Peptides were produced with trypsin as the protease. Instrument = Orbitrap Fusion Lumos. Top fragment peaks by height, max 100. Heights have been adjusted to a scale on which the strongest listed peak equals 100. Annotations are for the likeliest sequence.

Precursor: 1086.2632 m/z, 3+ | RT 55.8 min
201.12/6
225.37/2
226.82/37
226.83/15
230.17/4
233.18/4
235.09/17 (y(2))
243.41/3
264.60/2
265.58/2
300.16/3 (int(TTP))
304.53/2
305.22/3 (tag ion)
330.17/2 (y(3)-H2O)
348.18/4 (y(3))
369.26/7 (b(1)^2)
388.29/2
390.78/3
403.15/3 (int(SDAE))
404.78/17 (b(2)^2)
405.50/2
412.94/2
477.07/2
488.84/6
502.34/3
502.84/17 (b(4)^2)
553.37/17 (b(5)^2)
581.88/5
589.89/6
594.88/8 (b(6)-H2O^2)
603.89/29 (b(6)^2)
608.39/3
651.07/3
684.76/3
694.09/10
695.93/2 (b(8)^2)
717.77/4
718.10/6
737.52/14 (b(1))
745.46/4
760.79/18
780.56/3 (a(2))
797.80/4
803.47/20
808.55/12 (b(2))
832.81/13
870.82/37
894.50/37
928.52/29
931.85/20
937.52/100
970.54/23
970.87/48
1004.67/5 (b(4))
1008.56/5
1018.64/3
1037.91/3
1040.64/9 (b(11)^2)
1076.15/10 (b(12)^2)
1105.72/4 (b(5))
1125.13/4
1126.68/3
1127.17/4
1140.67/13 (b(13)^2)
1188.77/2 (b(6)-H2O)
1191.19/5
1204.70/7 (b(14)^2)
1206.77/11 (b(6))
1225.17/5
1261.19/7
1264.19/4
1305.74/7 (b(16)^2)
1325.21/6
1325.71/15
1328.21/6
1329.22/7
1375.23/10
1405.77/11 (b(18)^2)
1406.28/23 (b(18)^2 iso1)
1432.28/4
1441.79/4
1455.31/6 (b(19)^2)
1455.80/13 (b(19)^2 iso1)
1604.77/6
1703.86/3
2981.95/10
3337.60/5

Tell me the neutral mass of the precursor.
Neutral mass = 3 × (m/z − 1.00728) = 3255.768 Da.

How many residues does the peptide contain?
22 residues long.

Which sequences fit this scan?
[+304.2071]-K[+304.2071]APVTTPSK[+304.2071]QEAEQSDAEVISE
Confidence in the match: confident

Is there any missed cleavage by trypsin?
Yes; the enzyme missed 2, after K1 and K9.

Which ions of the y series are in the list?
y2 and y3.

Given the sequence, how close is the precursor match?
Expected m/z 1086.2625; deviation +0.7 ppm.